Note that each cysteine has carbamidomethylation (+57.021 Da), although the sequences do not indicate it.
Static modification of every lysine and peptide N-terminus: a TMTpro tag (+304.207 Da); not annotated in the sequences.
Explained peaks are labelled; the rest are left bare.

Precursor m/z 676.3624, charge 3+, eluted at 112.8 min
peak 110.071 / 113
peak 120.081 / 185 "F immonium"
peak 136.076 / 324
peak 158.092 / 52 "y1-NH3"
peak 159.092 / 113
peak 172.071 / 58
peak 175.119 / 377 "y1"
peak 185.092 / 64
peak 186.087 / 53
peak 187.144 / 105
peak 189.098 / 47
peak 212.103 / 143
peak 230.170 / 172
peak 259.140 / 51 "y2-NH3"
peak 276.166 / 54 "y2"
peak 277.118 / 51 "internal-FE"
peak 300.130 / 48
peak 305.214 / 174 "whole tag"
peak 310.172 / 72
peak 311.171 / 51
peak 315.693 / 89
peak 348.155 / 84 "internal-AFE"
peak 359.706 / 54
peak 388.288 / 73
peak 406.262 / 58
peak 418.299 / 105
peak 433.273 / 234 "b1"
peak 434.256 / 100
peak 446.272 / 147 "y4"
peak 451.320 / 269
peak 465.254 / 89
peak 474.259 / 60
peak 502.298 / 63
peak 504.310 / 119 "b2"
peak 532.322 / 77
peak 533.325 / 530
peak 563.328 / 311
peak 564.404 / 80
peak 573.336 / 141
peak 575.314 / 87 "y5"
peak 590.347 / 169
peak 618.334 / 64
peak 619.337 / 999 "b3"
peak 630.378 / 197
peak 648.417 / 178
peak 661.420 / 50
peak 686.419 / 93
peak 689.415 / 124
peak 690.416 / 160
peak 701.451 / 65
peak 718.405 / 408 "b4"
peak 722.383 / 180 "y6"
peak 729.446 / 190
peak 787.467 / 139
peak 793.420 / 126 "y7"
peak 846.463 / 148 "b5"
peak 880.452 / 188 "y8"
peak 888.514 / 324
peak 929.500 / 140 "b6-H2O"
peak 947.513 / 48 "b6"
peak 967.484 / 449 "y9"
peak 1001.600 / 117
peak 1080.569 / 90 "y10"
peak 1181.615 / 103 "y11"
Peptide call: QADVQTLSSAFEAVTR, high, 99%
Mods: only the fixed ones
Chemical formula: C81[13C]7H144N22[15N]2O30
Calculated mass: 2026.0656 Da
Share of listed intensity explained: 46%
Organism: Homo sapiens
Residues whose order the peaks leave open: A13-V14
Probable co-eluting peptide: IDPVNGQITTIAVLDR/3 at m/z 677.06, with 502.298 = y4, 533.325 = b2, 573.336 = y5, 630.378 = b3, 686.419 = y6, 729.446 = b4, 787.467 = y7, 888.514 = y8, 1001.600 = y9

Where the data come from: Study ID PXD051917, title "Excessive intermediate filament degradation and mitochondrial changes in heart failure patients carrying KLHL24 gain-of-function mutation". The analysed material came from Homo sapiens. Digestion enzyme: trypsin. Setup: Orbitrap Exploris 480, HCD.